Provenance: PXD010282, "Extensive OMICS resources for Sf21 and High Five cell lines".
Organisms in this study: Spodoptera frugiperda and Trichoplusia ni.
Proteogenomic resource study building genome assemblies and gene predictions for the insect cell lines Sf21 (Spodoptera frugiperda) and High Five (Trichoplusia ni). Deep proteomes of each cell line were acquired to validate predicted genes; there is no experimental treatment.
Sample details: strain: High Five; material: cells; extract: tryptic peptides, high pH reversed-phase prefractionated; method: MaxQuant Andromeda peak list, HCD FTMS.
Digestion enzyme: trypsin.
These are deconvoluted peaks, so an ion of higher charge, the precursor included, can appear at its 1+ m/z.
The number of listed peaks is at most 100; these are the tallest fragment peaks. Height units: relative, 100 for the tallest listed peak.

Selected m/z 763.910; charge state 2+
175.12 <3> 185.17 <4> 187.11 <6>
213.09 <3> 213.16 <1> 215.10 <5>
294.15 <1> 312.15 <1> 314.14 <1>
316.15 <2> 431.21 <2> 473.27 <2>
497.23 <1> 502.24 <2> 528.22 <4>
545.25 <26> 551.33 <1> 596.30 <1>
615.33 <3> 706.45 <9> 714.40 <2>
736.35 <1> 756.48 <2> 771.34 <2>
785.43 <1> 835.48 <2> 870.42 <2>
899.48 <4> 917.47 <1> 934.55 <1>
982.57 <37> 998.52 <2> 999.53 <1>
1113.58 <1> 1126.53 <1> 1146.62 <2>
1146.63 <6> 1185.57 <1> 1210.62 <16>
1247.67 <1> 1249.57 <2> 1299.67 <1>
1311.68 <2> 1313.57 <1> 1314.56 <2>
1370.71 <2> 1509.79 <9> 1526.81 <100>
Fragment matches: 1526.81 is precursor, 982.57 is y8, 545.25 is b5, 528.22 is b5-NH3, 175.12 is y1, 771.34 is b7, 1370.71 is y12, 756.48 is y6, 870.42 is b8, 1299.67 is y11, 1126.53 is b10
Proposed peptide: RAMADPEVQQILR
Chance of being right: 0.99
Molecular formula: C64H111N21O20S; Monoisotopic mass: 1525.8035 Da; Bonds covered: 7 of 12; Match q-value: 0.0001; Measured neutral mass: 1525.805 Da; Order taken from the database: M3-D5, P6-E7